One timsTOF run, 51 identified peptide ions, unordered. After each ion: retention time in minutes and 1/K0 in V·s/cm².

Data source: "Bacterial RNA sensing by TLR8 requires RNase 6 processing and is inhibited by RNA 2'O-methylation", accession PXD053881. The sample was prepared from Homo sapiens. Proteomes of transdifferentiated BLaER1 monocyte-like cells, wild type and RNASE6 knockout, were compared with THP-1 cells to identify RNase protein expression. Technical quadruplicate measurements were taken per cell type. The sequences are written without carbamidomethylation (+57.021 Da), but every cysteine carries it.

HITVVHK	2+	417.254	20.8	0.833
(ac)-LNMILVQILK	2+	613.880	93.8	0.930
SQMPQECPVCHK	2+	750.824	9.9	0.980
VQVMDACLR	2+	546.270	34.4	0.865
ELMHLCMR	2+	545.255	33.9	0.890
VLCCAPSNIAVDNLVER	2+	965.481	65.8	1.130
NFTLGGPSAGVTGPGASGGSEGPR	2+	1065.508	50.5	1.165
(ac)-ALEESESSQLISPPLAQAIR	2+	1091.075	78.2	1.281
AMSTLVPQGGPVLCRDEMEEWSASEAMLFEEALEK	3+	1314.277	92.0	1.174
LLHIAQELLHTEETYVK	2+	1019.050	73.4	1.278
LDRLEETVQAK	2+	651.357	18.9	0.974
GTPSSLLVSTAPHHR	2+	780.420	21.2	1.098
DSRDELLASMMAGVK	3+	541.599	74.1	0.803
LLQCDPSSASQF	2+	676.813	51.9	0.948
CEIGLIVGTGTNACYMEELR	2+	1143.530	78.9	1.265
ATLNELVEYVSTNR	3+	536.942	79.1	0.807
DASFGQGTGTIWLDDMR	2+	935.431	79.9	1.135
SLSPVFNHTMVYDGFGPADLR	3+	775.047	77.1	0.931
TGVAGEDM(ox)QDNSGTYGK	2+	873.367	11.0	1.055
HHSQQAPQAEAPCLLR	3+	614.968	22.3	0.831
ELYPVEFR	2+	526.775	53.8	0.864
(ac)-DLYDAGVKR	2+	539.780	22.3	0.861
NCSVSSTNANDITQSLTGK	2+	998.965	48.5	1.151
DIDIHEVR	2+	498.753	21.9	0.851
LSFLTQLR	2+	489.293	63.6	0.835
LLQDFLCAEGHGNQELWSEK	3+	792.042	74.2	0.904
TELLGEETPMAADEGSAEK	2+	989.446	51.3	1.146
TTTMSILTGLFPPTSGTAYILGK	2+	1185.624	92.0	1.301
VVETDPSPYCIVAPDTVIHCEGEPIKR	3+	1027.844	64.6	0.992
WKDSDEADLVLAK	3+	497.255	43.0	0.828
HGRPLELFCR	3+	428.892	26.8	0.791
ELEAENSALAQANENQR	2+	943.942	31.4	1.101
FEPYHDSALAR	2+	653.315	23.8	0.964
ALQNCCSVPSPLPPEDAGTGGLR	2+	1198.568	59.0	1.314
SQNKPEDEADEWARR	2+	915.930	30.5	1.068
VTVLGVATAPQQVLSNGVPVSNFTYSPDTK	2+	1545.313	85.2	1.501
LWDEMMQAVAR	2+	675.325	72.4	0.954
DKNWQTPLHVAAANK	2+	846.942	30.8	1.048
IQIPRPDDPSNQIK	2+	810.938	41.0	1.048
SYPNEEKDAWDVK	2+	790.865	27.9	1.070
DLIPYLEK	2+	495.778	66.7	0.854
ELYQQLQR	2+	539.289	25.7	0.869
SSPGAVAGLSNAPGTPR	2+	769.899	33.2	1.025
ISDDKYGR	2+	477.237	5.5	0.815
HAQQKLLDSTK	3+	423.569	4.3	0.751
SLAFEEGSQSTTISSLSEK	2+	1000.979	59.1	1.136
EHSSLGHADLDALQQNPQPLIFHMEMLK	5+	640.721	77.5	0.949
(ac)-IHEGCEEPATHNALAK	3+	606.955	17.3	0.885
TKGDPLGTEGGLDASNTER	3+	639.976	26.1	0.855
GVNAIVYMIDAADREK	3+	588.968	77.2	0.884
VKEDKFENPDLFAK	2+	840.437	35.3	1.060